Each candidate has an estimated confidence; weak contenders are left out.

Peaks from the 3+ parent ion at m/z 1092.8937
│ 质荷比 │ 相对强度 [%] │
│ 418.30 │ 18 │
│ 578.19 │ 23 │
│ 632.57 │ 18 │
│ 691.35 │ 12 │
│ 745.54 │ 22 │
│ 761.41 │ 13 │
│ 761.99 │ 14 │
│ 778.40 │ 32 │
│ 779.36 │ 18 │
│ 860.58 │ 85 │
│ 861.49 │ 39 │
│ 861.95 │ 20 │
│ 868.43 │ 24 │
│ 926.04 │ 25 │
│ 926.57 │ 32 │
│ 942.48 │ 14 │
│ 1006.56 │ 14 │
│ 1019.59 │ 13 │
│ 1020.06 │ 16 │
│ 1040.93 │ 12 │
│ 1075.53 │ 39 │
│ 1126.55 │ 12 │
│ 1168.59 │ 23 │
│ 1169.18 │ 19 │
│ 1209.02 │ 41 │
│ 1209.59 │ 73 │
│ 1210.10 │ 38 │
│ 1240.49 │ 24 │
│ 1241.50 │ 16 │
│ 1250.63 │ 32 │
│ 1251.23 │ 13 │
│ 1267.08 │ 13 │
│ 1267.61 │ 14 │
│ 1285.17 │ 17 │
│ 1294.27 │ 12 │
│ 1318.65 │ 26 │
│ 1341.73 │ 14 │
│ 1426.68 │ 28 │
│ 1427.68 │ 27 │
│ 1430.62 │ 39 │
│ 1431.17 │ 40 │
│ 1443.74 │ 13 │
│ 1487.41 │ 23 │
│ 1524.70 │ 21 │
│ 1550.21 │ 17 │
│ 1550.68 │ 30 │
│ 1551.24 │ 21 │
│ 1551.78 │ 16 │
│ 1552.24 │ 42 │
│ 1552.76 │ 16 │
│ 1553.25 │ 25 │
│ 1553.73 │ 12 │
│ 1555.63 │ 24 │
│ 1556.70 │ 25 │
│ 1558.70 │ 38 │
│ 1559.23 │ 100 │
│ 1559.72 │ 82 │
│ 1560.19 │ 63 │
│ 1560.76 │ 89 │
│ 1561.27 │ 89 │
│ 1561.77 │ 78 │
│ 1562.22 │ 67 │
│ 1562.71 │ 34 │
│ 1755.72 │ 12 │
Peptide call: (tmtpro)-LTLIDNDK(tmtpro)AEEWNNAYSLWC(cam)GR
Match probability: 99%
Modified residues: a TMTpro tag on the N-terminus, a TMTpro tag on K8 and carbamidomethylation on C20
Formula: C133[13C]14H224N34[15N]4O44S
Monoisotopic mass: 3275.6530 Da
Bonds covered: 15 of 21
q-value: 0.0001
Protein: Putative nucleotide sugar-1-phosphate transferase (KY5_7127, A0A291QL22)
Position in protein: 81-102
Precursor neutral mass: 3275.659 Da
Peak labels: b_1+ (418.30); y_4+ (578.19); b_3+ (632.57); y_5+ (691.35); b_4+ (745.54); y_6-NH3+ or b_8++ (761.41); y_6+ (778.40); y_6+ 13C (779.36); b_5+ (860.58); b_5+ 13C (861.49); b_10++ (861.95); b_11++ (926.04); y_9+ (1126.55); b_15++ (1168.59); y_17++ (1209.02); y_10+ (1240.49); y_10+ 13C (1241.50); b_16++ (1250.63); y_11+ (1426.68); y_11+ 13C (1427.68); y_21++ (1430.62); b_19++ (1443.74); b_21++ (1552.24); y_12+ (1555.63); y_12+ 13C (1556.70); y_14+ (1755.72)

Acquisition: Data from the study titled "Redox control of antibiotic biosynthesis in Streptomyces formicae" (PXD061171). The sample was taken from Streptomyces formicae. Sample details: material: whole-cell biomass; medium: SFM agar; time: 5 days growth. Enzyme used for proteolysis: trypsin. The instrument in this experiment was Orbitrap Eclipse; ions were fragmented by CID. MS2 resolution: low (0.5 m/z tolerance).